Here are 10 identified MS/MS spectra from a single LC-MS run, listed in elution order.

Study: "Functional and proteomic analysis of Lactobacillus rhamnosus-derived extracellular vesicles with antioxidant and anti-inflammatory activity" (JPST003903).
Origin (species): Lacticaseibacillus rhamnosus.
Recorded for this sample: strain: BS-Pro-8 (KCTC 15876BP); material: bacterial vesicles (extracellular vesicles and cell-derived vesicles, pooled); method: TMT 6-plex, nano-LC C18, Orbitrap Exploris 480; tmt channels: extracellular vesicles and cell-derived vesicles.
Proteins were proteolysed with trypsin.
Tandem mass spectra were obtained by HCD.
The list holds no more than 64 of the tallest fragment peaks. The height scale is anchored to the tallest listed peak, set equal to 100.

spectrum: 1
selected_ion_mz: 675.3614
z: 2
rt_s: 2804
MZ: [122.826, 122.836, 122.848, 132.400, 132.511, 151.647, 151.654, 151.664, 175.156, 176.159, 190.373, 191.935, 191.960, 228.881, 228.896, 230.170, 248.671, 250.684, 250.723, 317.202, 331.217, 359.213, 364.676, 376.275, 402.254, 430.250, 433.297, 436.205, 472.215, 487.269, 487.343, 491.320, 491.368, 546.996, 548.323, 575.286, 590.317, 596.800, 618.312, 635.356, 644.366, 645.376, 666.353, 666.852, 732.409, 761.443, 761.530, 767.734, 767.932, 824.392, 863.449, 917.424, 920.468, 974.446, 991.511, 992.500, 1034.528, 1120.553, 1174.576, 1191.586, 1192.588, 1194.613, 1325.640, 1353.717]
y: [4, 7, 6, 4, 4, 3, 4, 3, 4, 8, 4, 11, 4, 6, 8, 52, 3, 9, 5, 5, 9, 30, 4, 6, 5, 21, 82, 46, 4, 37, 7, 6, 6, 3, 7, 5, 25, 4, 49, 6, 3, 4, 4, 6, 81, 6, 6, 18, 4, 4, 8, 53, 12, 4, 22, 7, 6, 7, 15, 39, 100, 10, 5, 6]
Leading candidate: (tmt)-EAGMPSDGK(tmt)
Posterior probability: 99%
Source protein: DNA-directed RNA polymerase subunit beta (rpoB, A0AAQ2MYH5); Neutral mass: 1348.708 Da
Annotation: cleaved tag 230.170, a1 331.217, b1 359.213, y1 376.275, a2 402.254, b2 430.250, y2 433.297, b3 487.269, y3 548.323, a4 590.317, b4 618.312, y4 635.356, precursor-H2O++ 666.353, precursor-NH3++ 666.852, y5 732.409, y6 863.449, b7 917.424, y7 920.468, b8 974.446, y8 991.511

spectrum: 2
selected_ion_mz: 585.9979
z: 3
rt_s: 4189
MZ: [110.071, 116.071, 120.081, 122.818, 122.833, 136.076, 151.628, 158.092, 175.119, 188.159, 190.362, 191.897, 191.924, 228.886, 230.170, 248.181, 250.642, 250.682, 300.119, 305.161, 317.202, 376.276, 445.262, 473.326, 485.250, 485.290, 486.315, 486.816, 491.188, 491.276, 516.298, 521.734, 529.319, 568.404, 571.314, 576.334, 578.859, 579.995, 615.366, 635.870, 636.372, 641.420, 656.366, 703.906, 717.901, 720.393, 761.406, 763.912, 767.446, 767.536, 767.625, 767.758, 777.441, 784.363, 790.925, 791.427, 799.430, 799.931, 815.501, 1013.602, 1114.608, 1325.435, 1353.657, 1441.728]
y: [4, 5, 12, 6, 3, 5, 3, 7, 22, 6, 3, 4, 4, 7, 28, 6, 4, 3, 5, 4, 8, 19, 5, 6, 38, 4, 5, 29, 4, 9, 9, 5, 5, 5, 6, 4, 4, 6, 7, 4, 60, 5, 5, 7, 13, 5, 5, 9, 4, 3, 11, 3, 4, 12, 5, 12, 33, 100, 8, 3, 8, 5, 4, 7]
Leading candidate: (tmt)-SQAVK(tmt)PSDYFR
Posterior probability: 99%
Neutral mass: 1754.972 Da
Annotation: imm(F) 120.081, imm(Y) 136.076, y1-NH3 158.092, y1 175.119, cleaved tag 230.170, int(PSD) 300.119, y2-NH3 305.161, b1 317.202, b2 445.262, y3 485.250, b5++ 486.816, b3 516.298, y7++ 571.314, b7++ 578.859, precursor-H2O+++ 579.995, b4 615.366, b8++ 636.372, int(VK(tmt)PS) 641.420, y9++ 656.366, b9++ 717.901, y10++ 720.393, y6 784.363

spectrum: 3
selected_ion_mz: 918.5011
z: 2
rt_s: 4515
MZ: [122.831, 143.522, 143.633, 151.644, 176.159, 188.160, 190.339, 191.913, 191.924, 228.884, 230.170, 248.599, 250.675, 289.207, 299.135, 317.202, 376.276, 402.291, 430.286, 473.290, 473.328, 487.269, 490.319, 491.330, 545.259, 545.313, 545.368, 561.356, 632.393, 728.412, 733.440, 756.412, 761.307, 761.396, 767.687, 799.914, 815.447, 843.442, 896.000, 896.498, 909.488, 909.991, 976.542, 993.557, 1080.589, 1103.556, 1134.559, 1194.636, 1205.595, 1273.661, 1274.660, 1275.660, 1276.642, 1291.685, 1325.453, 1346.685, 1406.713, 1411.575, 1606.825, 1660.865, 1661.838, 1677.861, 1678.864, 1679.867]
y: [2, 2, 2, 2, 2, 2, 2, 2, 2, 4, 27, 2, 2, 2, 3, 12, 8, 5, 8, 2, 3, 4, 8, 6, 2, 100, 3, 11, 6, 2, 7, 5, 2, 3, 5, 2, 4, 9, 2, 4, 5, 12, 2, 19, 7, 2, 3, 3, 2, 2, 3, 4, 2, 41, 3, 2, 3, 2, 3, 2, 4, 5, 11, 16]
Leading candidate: (tmt)-SLDPNSPYTAANK(tmt)
Posterior probability: 99%
Source protein: Cysteine desulfurase (BWR10_06200, A0A0D6UB62); Neutral mass: 1834.988 Da
Annotation: cleaved tag 230.170, a1 289.207, int(PNS) 299.135, b1 317.202, y1 376.276, a2 402.291, b2 430.286, y2-NH3 473.290, y2 490.319, b3 545.313, y3 561.356, y4 632.393, a5 728.412, y5 733.440, b5 756.412, a6 815.447, b6 843.442, y6 896.498, precursor-H2O++ 909.488, precursor-NH3++ 909.991, y7 993.557, y8 1080.589, b8 1103.556, y9 1194.636, y10-NH3 1274.660, y10-NH3 isotope 1275.660, y10 1291.685, b11 1346.685, y11 1406.713

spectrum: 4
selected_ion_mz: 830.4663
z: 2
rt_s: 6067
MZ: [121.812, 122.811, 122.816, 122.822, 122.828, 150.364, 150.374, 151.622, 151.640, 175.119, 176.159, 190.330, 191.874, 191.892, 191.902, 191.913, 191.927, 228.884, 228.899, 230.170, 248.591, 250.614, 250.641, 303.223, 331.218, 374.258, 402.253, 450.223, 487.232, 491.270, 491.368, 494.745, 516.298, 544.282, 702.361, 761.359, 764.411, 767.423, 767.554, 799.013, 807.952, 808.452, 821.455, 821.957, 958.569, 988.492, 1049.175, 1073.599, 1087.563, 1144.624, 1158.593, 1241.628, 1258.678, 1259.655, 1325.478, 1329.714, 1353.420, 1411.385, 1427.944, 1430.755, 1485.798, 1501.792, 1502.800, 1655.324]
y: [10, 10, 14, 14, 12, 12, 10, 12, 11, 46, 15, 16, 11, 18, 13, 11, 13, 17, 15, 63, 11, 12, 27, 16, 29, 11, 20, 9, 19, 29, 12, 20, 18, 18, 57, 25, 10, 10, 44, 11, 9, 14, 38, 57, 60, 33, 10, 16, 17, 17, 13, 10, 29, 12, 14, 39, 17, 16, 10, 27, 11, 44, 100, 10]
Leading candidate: (tmt)-TANADSQAVATLLR
Posterior probability: 99%
Source protein: DUF3290 domain-containing protein (BWR10_03490, A0A0E3D1S4); Neutral mass: 1658.918 Da
Annotation: y1 175.119, cleaved tag 230.170, a1 303.223, b1 331.218, a2 374.258, b2 402.253, b3 516.298, b5 702.361, precursor-H2O++ 821.455, precursor-NH3++ 821.957, y9 958.569, b8 988.492, y10 1073.599, b9 1087.563, y11 1144.624, b10 1158.593, b11-H2O 1241.628, y12 1258.678, b11 1259.655, y13 1329.714, b13 1485.798

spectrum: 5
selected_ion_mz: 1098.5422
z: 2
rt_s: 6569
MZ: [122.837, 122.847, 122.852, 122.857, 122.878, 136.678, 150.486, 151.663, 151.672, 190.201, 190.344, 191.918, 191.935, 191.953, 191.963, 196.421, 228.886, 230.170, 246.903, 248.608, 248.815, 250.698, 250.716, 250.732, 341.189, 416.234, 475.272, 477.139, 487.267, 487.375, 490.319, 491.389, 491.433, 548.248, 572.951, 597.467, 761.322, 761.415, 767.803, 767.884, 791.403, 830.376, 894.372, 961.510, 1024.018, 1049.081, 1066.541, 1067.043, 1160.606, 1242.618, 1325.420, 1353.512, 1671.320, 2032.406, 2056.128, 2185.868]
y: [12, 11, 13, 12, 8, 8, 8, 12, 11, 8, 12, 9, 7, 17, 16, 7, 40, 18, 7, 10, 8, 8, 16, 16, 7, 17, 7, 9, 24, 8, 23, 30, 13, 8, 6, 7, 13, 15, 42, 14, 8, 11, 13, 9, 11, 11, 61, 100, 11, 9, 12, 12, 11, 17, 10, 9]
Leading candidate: (tmt)-ADSM(ox)EDIVEAVEGDNK(tmt)
Posterior probability: 90%
Source protein: Small ribosomal subunit protein uS2 (rpsB, A0A2A5L7A9); Neutral mass: 2195.070 Da
Annotation: cleaved tag 230.170, b2 416.234, a3 475.272, y2 490.319, b5-H2O 761.322, y5 791.403, b6-CH4SO 830.376, b6 894.372, y7 961.510, precursor-CH4SO++ 1066.541, precursor-CH4SO++ isotope 1067.043

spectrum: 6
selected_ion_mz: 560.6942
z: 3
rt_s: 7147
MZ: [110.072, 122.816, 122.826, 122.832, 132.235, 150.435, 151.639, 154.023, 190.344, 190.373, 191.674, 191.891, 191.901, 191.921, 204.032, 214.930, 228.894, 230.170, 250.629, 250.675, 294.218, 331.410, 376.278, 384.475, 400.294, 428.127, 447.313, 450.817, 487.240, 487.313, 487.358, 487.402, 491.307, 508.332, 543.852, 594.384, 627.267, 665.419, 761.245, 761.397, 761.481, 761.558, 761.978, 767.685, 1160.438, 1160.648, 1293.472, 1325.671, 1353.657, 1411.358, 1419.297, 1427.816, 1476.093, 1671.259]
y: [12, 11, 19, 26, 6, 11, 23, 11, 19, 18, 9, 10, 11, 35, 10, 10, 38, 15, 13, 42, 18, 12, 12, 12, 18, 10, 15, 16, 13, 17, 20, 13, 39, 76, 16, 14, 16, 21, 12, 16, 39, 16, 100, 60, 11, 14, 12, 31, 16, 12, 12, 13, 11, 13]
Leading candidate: (tmt)-K(tmt)VLTDAFAK(tmt)
Posterior probability: 99%
Neutral mass: 1679.061 Da
Annotation: cleaved tag 230.170, b1++ 294.218, y1 376.278, b3++ 400.294, y2 447.313, b4++ 450.817, b5++ 508.332, b6++ 543.852, y3 594.384, y4 665.419

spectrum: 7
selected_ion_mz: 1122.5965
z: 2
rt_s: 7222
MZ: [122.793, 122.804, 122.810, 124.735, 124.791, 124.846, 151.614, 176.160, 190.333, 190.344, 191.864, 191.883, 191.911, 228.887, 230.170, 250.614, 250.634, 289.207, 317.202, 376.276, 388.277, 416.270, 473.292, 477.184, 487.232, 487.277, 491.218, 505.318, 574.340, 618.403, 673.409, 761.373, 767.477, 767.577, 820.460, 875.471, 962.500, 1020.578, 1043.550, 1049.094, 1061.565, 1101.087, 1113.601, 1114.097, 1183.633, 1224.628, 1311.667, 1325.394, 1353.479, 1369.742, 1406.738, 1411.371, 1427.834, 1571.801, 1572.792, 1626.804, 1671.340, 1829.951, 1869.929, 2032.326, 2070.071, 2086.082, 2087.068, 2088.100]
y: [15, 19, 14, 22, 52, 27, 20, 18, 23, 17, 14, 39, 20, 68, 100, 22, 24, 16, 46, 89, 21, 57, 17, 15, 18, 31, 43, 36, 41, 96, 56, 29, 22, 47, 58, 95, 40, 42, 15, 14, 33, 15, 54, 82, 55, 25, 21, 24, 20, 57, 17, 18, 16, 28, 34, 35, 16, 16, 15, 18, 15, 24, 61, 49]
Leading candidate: (tmt)-SVGTVSDSVYSISDIEK(tmt)
Posterior probability: 90%
Source protein: DNA-directed RNA polymerase subunit beta' (rpoC, A0A508ZAW6); Neutral mass: 2243.178 Da
Annotation: cleaved tag 230.170, a1 289.207, b1 317.202, y1 376.276, a2 388.277, b2 416.270, b3 473.292, y2 505.318, b4 574.340, y3 618.403, b5 673.409, y5 820.460, b7 875.471, b8 962.500, y7 1020.578, b9-H2O 1043.550, b9 1061.565, precursor-H2O++ 1113.601, precursor-NH3++ 1114.097, y8 1183.633, b10 1224.628, b11 1311.667, y10 1369.742, b12-H2O 1406.738, y12 1571.801, y12 isotope 1572.792, b14 1626.804

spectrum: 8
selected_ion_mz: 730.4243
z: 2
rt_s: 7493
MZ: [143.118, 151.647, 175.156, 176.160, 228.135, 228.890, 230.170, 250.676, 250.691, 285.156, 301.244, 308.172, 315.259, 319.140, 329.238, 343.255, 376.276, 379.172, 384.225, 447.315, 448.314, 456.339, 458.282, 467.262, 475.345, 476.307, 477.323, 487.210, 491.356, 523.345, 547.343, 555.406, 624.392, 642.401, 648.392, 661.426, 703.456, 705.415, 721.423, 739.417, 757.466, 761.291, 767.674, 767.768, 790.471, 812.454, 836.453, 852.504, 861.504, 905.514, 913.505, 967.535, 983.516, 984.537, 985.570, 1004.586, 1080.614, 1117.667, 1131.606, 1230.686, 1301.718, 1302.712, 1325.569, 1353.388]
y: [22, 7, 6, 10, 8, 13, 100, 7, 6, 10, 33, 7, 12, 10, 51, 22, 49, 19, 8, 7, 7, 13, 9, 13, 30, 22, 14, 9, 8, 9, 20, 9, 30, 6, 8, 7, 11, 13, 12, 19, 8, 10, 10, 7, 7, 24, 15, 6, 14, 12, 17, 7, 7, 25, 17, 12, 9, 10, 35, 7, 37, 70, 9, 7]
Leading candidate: (tmt)-VFATGMFTK(tmt)
Posterior probability: 99%
Neutral mass: 1458.834 Da
Annotation: cleaved tag 230.170, a1 301.244, b1 329.238, y1 376.276, a2 448.314, b2 476.307, y2 477.323, b3 547.343, y3 624.392, b4 648.392, b5 705.415, precursor-H2O++ 721.423, y5 812.454, b6 836.453, y6 913.505, b7 983.516, y7 984.537, y8 1131.606

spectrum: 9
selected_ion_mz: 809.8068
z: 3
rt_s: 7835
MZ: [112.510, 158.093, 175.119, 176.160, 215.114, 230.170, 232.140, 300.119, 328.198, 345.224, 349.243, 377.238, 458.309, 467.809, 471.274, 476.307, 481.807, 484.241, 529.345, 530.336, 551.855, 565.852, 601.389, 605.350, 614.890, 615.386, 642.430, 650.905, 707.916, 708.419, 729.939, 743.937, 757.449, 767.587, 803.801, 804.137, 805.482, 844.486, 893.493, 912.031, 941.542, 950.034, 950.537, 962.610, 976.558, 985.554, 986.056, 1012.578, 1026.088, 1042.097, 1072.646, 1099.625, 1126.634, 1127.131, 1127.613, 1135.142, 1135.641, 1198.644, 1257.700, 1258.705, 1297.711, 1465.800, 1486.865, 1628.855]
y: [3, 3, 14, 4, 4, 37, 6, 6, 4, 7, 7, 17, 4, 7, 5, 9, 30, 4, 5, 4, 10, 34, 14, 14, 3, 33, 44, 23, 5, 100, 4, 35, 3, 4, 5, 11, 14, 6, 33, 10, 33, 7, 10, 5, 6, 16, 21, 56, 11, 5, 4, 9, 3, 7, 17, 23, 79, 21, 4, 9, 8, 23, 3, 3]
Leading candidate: (tmt)-FVEK(tmt)PAVADAPSDLAIIGR
Posterior probability: 99%
Neutral mass: 2426.399 Da
Annotation: y1-NH3 158.093, y1 175.119, y2-NH3 215.114, cleaved tag 230.170, y2 232.140, int(PSD) 300.119, y3-NH3 328.198, y3 345.224, a1 349.243, b1 377.238, y4 458.309, y9++ 471.274, b2 476.307, b4++ 481.807, int(PSDLA) 484.241, y5 529.345, b5++ 530.336, b6++ 565.852, b3 605.350, b7++ 615.386, y6 642.430, b8++ 650.905, b9++ 708.419, b10++ 743.937, y7 757.449, precursor-H2O+++ 803.801, precursor-NH3+++ 804.137, y8 844.486, b13++ 893.493, y16++ 912.031, y9 941.542, b14++ 950.034, b14++ isotope 950.537, b4 962.610, y17++ 976.558, b15++ 985.554, b15++ isotope 986.056, y10 1012.578, y18++ 1026.088, b16++ 1042.097, y11 1127.613, y12 1198.644, y13 1297.711, y15 1465.800, b10 1486.865

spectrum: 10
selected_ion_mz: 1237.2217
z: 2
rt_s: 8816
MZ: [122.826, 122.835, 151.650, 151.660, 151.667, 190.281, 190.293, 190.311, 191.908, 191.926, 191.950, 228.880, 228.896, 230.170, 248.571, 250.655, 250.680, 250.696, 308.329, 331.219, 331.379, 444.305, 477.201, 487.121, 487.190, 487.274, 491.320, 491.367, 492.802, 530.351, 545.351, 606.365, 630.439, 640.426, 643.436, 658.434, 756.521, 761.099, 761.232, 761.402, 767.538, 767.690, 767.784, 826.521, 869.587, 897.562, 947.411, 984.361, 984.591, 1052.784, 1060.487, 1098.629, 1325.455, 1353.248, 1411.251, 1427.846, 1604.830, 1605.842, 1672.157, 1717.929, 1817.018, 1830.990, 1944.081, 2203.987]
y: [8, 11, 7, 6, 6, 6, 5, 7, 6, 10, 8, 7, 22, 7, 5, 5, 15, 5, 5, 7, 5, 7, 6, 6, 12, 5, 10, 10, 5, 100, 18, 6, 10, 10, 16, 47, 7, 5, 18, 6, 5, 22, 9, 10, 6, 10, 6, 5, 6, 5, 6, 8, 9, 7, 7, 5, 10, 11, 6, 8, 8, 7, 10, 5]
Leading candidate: (tmt)-TLTLPAASNIDYDIIIPGK(tmt)
Posterior probability: 99%
Neutral mass: 2472.429 Da
Annotation: cleaved tag 230.170, b1 331.219, b2 444.305, y3 530.351, b3 545.351, a4 630.439, b4-H2O 640.426, y4 643.436, b4 658.434, y5 756.521, b6 826.521, y6 869.587, b7 897.562, b8 984.591, b9 1098.629, b13 1604.830, b13 isotope 1605.842, b14 1717.929, b15 1830.990, b16 1944.081